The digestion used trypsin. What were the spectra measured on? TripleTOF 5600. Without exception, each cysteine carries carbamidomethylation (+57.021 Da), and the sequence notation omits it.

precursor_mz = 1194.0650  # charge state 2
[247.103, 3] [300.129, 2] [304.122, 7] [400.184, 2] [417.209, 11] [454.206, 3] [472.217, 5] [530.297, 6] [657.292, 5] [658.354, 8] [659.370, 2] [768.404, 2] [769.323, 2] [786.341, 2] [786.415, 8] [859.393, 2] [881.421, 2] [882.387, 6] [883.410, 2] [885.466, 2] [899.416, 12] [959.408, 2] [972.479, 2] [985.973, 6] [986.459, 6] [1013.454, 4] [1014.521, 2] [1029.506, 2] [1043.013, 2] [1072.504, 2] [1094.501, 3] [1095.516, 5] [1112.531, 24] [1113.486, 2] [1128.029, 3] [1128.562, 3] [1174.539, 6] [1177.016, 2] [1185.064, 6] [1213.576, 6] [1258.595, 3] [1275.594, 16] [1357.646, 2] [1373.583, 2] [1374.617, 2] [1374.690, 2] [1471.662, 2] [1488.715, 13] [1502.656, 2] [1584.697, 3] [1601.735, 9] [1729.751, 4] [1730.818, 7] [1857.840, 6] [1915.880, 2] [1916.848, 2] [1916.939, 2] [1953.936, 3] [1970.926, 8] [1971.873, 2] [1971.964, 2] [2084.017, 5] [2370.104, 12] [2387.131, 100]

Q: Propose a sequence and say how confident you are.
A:
1. GQNTAGQEINVTCEVQQLLGNN	99%

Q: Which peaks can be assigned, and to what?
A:
| m/z | ion |
|---|---|
| 247.103 | y2 |
| 300.129 | b3 |
| 304.122 | y3 |
| 400.184 | y4-NH3 |
| 417.209 | y4 |
| 454.206 | b5-H2O |
| 472.217 | b5 |
| 530.297 | y5 |
| 657.292 | b7 |
| 658.354 | y6 |
| 769.323 | b8-NH3 |
| 786.341 | b8 |
| 786.415 | y7 |
| 881.421 | b9-H2O |
| 882.387 | b9-NH3 |
| 885.466 | y8 |
| 899.416 | b9 |
| 1013.454 | b10 |
| 1014.521 | y9 |
| 1094.501 | b11-H2O |
| 1095.516 | b11-NH3 |
| 1112.531 | b11 |
| 1174.539 | y10 |
| 1185.064 | precursor-H2O(2+) |
| 1213.576 | b12 |
| 1258.595 | y11-NH3 |
| 1275.594 | y11 |
| 1357.646 | y12-NH3 |
| 1374.690 | y12 |
| 1471.662 | y13-NH3 |
| 1488.715 | y13 |
| 1502.656 | b14 |
| 1584.697 | b15-NH3 |
| 1601.735 | b15 |
| 1729.751 | b16 |
| 1730.818 | y15 |
| 1857.840 | b17 |
| 1915.880 | y17 |
| 1953.936 | b18-NH3 |
| 1970.926 | b18 |
| 2084.017 | b19 |
| 2387.131 | precursor |

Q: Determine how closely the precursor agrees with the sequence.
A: -1.2 ppm, based on a calculated m/z of 1194.0664.

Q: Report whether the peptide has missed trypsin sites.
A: It has none.

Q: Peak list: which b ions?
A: b3, b5, b7, b8, b9, b10, b11, b12, b14, b15, b16, b17, b18 and b19.